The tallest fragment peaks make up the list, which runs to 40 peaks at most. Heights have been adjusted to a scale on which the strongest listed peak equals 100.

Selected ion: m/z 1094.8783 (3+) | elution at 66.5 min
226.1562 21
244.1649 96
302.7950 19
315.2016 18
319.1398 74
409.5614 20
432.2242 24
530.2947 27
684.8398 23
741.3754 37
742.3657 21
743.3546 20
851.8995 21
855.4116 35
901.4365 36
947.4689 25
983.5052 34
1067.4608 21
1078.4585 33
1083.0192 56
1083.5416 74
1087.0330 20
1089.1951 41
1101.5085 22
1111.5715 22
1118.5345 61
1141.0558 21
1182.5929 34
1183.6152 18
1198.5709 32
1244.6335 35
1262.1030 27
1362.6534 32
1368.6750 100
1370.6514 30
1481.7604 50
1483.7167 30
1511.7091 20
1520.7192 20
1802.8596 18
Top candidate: NGFIQSLKDDPSQSANVLGEAQKLN[-17.0265]DSQAPK 35%
Precursor neutral mass: 3281.613 Da
Matched peaks: 226.1562 y2-H2O | 244.1649 y2 | 315.2016 y3 | 319.1398 b3 | 432.2242 b4 | 530.2947 y5 | 684.8398 y13^2 | 741.3754 y14^2 | 851.8995 b16^2 | 855.4116 y8 | 901.4365 b17^2 | 983.5052 y9 | 1089.1951 parent-NH3^3 | 1101.5085 b10-NH3 | 1111.5715 y10 | 1118.5345 b10 | 1182.5929 y11 | 1198.5709 b11-NH3 | 1262.1030 y24^2 | 1368.6750 y13 | 1481.7604 y14 | 1511.7091 b29-NH3^2

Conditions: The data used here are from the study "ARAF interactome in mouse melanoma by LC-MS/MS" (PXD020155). The biological source of the sample is Mus musculus. Sample conditions: strain: NRAS-mutated mouse melanoma cells; material: cultured melanoma cells; medium: HAM F-12 with 10% fetal bovine serum; extract: anti-ARAF immunoprecipitation, on-bead tryptic digest. Digestion of the proteins employed trypsin. The measurements used Q Exactive HF-X as the mass spectrometer and HCD for fragmentation.